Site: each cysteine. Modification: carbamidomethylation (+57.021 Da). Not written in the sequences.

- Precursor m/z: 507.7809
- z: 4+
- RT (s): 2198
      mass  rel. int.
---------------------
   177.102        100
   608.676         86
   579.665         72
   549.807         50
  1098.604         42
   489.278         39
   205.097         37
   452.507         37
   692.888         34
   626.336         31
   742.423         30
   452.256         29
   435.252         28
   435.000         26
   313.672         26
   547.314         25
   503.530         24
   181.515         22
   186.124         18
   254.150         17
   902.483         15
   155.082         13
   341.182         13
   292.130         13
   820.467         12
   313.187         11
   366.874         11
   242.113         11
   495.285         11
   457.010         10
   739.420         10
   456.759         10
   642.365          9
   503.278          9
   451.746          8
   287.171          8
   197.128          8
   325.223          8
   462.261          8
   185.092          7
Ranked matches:
1) GFSPGVVTGKPVYLHGSLGR (very strong)
Chemical formula: C93H146N26O25 | Monoisotopic mass: 2027.0952 Da | Error: -0.4 ppm | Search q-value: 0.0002 | Protein match: Glutamate dehydrogenase (CHLRE_05g232150v5, A0A2K3DS23) | Location: 199-218 | Measured neutral mass: 2027.094 Da | Stretches of unproven order: G1-F2, G5-V6, G9-K10, P11-V12, G16-R20
Peak assignments: a2 177.102; y18^3 608.676; y17^3 579.665; y10^2 549.807; y10 1098.604; y5 489.278; b2 205.097; y13^2 692.888; y6 626.336; y14^2 742.423; y17^4 M+1 435.252; y17^4 435.000; y6^2 313.672; y16^3 547.314; precursor-NH3^4 503.530; int GK 186.124; int PGV 254.150; y8 902.483; int PG 155.082; int SPGV 341.182; b3 292.130; y16^2 820.467; y10^3 366.874; int SPG 242.113; y14^3 495.285; y18^4 M+1 457.010; y7 739.420; y18^4 456.759; y12^2 642.365; precursor-H2O^4 503.278; y8^2 451.746; int TGK 287.171; int PV 197.128; int KPV 325.223; y13^3 462.261; int SP 185.092

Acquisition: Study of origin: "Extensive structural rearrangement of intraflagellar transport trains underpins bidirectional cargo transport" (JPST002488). The sample was taken from Chlamydomonas reinhardtii. The sample: strain: CC-4422 (dhc1b-3, mt+); genotype: dhc1b-3 temperature-sensitive dynein-2 heavy chain mutant; material: cilia; treatment: 34 °C for 10 hours, in situ DSSO cross-linking; medium: Tris-acetate-phosphate (TAP); extract: DSSO cross-linked peptides, size exclusion chromatography fraction; fraction: SEC C4. Enzymatic digestion was performed using trypsin. The experiment used Orbitrap Eclipse as its mass spectrometer.